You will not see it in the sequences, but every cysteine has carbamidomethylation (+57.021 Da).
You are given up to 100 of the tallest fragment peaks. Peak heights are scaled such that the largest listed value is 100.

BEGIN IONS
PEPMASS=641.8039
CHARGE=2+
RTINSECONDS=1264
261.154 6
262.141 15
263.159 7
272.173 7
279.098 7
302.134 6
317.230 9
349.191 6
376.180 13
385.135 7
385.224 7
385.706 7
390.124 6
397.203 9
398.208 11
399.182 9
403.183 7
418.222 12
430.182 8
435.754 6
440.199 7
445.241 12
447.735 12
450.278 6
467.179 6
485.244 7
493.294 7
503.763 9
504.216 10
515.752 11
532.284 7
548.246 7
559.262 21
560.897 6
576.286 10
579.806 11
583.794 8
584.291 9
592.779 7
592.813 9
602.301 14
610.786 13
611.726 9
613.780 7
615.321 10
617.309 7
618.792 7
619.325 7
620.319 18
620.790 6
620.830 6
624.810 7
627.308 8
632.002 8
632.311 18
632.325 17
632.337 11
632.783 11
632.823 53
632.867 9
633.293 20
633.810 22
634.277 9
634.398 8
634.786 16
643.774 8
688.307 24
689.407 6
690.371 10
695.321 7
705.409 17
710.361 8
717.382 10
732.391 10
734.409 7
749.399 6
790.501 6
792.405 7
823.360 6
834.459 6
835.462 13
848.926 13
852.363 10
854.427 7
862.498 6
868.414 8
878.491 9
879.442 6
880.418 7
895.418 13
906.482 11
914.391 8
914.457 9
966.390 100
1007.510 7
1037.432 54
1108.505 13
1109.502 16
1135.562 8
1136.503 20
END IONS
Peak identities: 440.199 b3-18 | 559.262 b4 | 633.293 prec-17^2 | 688.307 b5 | 966.390 b7 | 1037.432 b8 | 1108.505 y9-18 | 1109.502 y9-18 iso1 | 1136.503 b9
First choice: RDWTEYDAVK (prob. 95%)
Mods: none | Theoretical neutral mass: 1281.5990 Da | Matched intensity: 24% | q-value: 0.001 | Precursor neutral mass: 1281.593 Da

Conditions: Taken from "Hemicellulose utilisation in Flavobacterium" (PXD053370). Origin (species): Flavobacterium sp. F52. The proteins were cleaved with trypsin. The spectra were recorded on Orbitrap Fusion.